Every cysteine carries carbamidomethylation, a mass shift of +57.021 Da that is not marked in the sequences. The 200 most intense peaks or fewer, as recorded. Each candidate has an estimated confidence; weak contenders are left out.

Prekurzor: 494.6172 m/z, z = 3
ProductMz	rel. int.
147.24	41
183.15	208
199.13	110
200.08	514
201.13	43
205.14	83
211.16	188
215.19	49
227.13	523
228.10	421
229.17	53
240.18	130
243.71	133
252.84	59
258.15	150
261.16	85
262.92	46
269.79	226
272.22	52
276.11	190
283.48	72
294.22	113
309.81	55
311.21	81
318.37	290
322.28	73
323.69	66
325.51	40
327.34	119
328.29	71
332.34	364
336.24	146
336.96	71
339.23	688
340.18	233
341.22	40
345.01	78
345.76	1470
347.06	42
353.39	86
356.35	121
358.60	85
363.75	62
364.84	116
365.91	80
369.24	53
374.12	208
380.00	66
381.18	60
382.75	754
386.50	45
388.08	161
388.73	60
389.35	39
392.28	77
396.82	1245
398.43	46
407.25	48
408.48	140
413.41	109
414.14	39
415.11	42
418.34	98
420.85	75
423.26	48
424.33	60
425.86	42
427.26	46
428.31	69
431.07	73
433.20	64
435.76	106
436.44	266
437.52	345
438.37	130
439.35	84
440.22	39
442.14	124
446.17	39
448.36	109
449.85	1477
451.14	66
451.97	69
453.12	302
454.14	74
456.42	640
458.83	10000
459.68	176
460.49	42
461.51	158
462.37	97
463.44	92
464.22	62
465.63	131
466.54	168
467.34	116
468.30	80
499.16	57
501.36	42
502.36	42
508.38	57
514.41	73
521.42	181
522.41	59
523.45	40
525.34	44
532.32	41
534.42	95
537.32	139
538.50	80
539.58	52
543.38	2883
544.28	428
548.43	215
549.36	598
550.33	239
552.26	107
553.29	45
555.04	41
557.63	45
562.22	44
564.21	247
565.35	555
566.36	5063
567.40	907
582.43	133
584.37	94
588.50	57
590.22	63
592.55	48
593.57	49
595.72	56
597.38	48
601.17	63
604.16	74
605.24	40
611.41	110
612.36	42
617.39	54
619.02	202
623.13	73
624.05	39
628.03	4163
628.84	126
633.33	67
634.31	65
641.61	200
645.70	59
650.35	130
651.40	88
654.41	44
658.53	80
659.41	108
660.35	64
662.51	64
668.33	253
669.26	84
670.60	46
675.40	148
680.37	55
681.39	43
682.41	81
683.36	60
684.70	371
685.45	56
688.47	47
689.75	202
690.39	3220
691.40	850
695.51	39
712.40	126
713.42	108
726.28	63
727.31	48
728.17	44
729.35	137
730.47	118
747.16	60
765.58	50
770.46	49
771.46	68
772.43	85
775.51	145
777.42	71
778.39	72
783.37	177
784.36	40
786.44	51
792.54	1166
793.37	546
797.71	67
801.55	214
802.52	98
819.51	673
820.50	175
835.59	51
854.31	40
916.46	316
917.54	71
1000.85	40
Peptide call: NLKPIPEFGPIEK (99%)
Chemical formula: C70H112N16O19 | Theoretical neutral mass: 1480.8290 Da | Precursor error: +0.5 ppm | Intensity explained: 69% | Backbone bonds with an ion: 8 of 12 | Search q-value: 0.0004 | Protein's organism: Mesomycoplasma hyopneumoniae | Residues whose order the peaks leave open: K3-P4, G9-E12
Peak assignments: 200.08 a2, 227.13 b4^2, 332.34 b6^2, 339.23 b3-NH3, 345.76 y6^2, 396.82 b7^2, 449.85 y8-H2O^2, 458.83 y8^2, 543.38 y5, 544.28 y5 M+1, 548.43 b5-H2O, 549.36 b5-NH3, 550.33 b5-NH3 M+1, 566.36 b5, 567.40 b5 M+1, 619.02 y11-H2O^2, 628.03 y11^2, 668.33 b12^2, 684.70 y12^2, 690.39 y6, 691.40 y6 M+1, 792.54 b7, 793.37 b7 M+1, 819.51 y7, 820.50 y7 M+1, 916.46 y8, 917.54 y8 M+1

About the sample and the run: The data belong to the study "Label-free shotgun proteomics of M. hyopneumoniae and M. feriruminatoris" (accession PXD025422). The study covers Mesomycoplasma hyopneumoniae 232 and Mycoplasma feriruminatoris. Digestion protease: trypsin. Mass spectrometer LTQ Orbitrap Velos, fragmentation CID. Expect fragment mass errors of up to 0.5 m/z.